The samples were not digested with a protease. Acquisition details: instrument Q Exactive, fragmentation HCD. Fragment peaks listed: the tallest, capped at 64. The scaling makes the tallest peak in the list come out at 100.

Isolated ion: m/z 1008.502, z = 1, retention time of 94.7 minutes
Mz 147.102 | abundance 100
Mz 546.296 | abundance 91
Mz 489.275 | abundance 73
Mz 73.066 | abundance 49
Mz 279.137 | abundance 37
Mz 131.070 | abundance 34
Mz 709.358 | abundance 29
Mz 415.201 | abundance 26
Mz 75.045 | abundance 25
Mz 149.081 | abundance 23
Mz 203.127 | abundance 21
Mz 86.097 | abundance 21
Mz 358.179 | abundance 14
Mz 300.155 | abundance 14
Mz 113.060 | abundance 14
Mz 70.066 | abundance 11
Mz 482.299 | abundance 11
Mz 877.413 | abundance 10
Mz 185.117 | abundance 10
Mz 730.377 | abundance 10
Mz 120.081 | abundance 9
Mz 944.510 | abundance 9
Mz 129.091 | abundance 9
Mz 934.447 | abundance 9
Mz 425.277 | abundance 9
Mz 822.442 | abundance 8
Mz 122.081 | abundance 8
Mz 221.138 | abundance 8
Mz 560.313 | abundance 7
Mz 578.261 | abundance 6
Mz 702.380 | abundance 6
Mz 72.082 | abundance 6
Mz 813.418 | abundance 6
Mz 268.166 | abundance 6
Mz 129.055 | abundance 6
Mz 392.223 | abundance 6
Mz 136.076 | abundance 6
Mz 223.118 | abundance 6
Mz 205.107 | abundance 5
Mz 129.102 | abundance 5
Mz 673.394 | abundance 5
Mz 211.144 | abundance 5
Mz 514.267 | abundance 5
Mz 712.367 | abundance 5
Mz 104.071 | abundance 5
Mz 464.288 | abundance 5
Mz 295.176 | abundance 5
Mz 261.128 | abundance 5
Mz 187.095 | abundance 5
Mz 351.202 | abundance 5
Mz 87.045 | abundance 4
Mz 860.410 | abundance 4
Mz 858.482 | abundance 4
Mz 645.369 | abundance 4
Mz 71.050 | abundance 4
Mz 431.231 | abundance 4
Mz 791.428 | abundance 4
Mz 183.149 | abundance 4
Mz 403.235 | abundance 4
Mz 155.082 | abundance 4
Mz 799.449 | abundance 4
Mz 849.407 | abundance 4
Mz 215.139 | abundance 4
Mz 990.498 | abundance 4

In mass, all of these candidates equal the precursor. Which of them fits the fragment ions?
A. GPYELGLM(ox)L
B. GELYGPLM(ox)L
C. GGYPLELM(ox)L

Candidate B. Matched b and y fragment ions: 5 for A, 9 for B and 4 for C.

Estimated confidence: fairly high
Peak identities:
279.137: y2+ +M(ox)L
392.223: y3+ +L
489.275: y4+ +P
546.296: y5+ +G
709.358: y6+ +Y
822.442: y7+ +L
300.155: b3+ +GEL
730.377: b7+
877.413: b8+ +M(ox)
215.139: y2-CH4SO+
261.128: y2-H2O+
425.277: y4-CH4SO+
482.299: y5-CH4SO+
712.367: b7-H2O+
813.418: b8-CH4SO+
702.380: a7+
944.510: parent-CH4SO+
990.498: parent-H2O+
268.166: internal-GPL
358.179: internal-PLM(ox)
415.201: internal-GPLM(ox)
431.231: internal-LYGP
70.066: imm. P
86.097: imm. L/I
136.076: imm. Y